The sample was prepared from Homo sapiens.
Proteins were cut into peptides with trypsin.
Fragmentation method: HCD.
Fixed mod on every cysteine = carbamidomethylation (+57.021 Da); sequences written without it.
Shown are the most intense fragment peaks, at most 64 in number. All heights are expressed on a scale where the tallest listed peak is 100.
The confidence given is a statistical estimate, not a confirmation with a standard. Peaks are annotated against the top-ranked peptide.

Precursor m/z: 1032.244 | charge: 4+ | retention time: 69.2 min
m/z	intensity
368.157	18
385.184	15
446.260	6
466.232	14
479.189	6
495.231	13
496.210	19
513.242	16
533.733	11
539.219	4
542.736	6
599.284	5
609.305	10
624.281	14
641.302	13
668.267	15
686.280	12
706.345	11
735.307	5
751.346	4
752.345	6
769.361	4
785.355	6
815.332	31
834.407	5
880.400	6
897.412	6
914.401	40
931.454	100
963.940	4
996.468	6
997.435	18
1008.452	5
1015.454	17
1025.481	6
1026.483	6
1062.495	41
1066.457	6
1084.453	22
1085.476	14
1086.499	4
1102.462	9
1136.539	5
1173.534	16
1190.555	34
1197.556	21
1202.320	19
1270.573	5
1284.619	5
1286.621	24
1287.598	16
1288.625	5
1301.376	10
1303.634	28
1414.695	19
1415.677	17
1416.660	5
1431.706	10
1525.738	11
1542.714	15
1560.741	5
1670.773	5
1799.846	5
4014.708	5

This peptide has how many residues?
34 residues long.

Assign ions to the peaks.
446.26 [y4] | 706.35 [y6] | 834.41 [y7] | 931.45 [y8] | 466.23 [y8++] | 1062.50 [y9] | 1190.56 [y10] | 1303.63 [y11] | 1431.71 [y12] | 539.22 [b4] | 668.27 [b5] | 815.33 [b6] | 914.40 [b7] | 1015.45 [b8] | 1102.46 [b9] | 1286.62 [b11] | 1542.71 [b13] | 1670.77 [b14] | 963.94 [b16++] | 1173.53 [y10-NH3] | 997.44 [b8-H2O] | 1084.45 [b9-H2O] | 542.74 [b9-H2O++] | 1197.56 [b10-H2O] | 599.28 [b10-H2O++] | 385.18 [QQQ internal] | 513.24 [QQQQ internal] | 686.28 [PQMEAE internal]

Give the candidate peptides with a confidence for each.
(+43.01)-TQHEEFVTSLAQQQQQQQQQQQQLQMPQMEAEVK
Assignment confidence: 0.99

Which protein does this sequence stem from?
Calcium homeostasis endoplasmic reticulum protein (CHERP, Q8IWX8), residues 319 to 352.

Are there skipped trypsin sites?
Count: 0.